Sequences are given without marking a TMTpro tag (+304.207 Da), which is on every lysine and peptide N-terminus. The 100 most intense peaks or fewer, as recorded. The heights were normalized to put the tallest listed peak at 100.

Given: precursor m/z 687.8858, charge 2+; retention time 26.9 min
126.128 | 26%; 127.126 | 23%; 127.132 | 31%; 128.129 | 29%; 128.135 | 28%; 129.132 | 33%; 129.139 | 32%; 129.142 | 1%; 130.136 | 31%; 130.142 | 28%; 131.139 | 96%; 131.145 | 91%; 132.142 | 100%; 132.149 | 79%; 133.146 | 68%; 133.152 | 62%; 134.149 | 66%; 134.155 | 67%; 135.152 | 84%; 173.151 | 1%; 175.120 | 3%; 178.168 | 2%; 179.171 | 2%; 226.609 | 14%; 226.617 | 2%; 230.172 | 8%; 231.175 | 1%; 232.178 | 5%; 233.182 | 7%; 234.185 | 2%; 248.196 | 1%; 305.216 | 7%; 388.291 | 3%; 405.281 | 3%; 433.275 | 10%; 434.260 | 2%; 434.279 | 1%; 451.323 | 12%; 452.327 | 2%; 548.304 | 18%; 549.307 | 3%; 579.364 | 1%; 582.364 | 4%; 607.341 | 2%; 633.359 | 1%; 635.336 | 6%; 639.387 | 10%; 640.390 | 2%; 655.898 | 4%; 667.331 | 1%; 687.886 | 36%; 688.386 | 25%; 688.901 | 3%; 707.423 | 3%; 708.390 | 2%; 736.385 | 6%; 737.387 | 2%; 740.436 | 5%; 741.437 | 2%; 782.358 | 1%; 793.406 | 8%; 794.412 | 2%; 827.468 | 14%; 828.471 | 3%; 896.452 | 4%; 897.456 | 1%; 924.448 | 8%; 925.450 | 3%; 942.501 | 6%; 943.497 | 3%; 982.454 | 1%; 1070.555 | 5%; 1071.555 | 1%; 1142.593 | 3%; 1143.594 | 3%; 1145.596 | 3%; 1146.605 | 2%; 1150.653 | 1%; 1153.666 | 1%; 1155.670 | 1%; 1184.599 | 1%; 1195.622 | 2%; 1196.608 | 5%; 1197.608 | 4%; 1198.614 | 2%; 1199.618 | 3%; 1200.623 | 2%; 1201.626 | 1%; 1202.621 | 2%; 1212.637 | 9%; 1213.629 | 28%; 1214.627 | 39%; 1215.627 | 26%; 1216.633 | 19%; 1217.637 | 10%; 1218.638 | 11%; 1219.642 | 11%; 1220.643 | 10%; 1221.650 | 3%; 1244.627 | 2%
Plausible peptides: {"QDSTGMK": "99%"}
Modifications: only the fixed ones; Molecular formula: C45[13C]14H101N11[15N]4O19S; Calculated monoisotopic mass: 1373.7470 Da; Error: +7.3 ppm; Bonds covered: 6 of 6; Protein: Pleckstrin homology domain containing, family A member 5 (Plekha5, E9Q6H8); Residues: 180-186; Taxon: Mus musculus
Explained peaks:
m/z 451.323: y1
m/z 582.364: y2
m/z 639.387: y3
m/z 740.436: y4
m/z 827.468: y5
m/z 942.501: y6
m/z 433.275: b1
m/z 548.304: b2
m/z 635.336: b3
m/z 736.385: b4
m/z 793.406: b5
m/z 924.448: b6
m/z 405.281: a1
m/z 607.341: a3
m/z 708.390: a4
m/z 896.452: a6
m/z 687.886: prec 2+
m/z 305.216: tag ion
m/z 126.128: tag reporter
m/z 127.126: tag reporter
m/z 127.132: tag reporter
m/z 128.129: tag reporter
m/z 128.135: tag reporter
m/z 129.132: tag reporter
m/z 129.139: tag reporter
m/z 129.142: tag reporter
m/z 130.136: tag reporter
m/z 130.142: tag reporter
m/z 131.139: tag reporter
m/z 131.145: tag reporter
m/z 132.142: tag reporter
m/z 132.149: tag reporter
m/z 133.146: tag reporter
m/z 133.152: tag reporter
m/z 134.149: tag reporter
m/z 134.155: tag reporter
m/z 135.152: tag reporter
m/z 434.279: b1 13C
m/z 452.327: y1 13C
m/z 549.307: b2 13C
m/z 640.390: y3 13C
m/z 688.386: prec 2+ 13C
m/z 737.387: b4 13C
m/z 741.437: y4 13C
m/z 794.412: b5 13C
m/z 828.471: y5 13C
m/z 897.456: a6 13C
m/z 925.450: b6 13C
m/z 943.497: y6 13C

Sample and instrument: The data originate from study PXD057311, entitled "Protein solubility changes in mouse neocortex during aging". Biological source: Mus musculus. Neocortex tissue fractions run on short gels, in-gel trypsin digestion, TMT 18-plex labelling, pooling, basic pH reverse phase fractionation, nano C18 LC-MS/MS (90 min gradient) in data-dependent HCD mode on an Orbitrap. Conditions of this sample: run type: fraction series; material: neocortex; fraction: basic pH fraction 64. The peptides come from proteins digested with trypsin. Acquisition details: instrument Orbitrap Exploris 480, fragmentation HCD.